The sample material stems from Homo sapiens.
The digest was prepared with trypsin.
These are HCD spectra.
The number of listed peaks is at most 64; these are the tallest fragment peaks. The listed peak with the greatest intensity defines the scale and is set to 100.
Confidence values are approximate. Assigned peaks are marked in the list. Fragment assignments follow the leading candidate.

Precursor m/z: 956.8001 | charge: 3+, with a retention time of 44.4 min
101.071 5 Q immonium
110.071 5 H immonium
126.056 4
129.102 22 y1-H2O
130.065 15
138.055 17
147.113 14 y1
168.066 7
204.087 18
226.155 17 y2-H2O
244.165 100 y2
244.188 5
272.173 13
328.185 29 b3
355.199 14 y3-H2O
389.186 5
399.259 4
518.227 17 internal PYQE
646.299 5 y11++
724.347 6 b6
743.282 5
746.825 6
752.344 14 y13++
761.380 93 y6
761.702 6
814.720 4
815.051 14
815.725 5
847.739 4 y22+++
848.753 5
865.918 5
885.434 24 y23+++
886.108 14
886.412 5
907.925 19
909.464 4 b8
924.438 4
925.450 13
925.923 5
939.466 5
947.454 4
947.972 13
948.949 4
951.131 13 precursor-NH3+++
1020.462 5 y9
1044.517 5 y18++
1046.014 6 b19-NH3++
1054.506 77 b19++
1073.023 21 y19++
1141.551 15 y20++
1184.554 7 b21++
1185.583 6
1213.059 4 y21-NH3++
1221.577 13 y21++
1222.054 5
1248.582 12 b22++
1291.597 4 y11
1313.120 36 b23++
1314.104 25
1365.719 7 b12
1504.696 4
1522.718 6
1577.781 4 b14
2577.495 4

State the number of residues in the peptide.
The peptide is 25 residues long.

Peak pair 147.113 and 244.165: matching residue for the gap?
For a gap of 97.052, the match is proline (P), with residue mass 97.053.

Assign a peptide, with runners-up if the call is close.
VDLVC[+57.0215]HGKTEIIPDRDGSDPYQEPK (confident)